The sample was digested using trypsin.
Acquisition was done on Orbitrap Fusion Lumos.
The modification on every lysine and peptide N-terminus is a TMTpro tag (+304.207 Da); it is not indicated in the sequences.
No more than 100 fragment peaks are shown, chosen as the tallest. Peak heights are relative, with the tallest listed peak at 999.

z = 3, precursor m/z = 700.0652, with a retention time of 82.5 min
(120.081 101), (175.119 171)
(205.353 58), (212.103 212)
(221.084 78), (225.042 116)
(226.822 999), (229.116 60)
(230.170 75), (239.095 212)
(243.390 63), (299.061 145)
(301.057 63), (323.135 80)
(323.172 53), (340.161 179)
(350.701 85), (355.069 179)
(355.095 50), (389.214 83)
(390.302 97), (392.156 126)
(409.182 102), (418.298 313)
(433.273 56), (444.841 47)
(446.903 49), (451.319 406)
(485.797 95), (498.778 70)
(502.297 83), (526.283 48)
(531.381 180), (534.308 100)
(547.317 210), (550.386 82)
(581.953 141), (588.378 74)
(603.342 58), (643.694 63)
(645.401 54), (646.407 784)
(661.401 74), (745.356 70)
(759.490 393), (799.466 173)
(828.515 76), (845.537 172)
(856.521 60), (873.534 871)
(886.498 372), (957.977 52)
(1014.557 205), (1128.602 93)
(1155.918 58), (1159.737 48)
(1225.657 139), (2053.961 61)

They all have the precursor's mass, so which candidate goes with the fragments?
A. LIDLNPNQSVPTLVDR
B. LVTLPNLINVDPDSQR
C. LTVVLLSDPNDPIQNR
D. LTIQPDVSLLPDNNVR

Answer: A
The number of matched b and y ions is 15 for A, 2 for B, 2 for C and 2 for D.

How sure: 0.99
What each peak is: [(175.119, "y1"), (212.103, "internal-NP"), (229.116, "internal-ID"), (340.161, "internal-PNQ"), (350.701, "y6^2"), (389.214, "y3"), (390.302, "a1"), (418.298, "b1"), (498.778, "y9-H2O^2"), (502.297, "y4"), (526.283, "internal-PTLVD"), (531.381, "b2"), (603.342, "y5"), (646.407, "b3"), (759.490, "b4"), (799.466, "y7"), (845.537, "a5"), (873.534, "b5"), (886.498, "y8"), (1014.557, "y9"), (1128.602, "y10"), (1225.657, "y11")]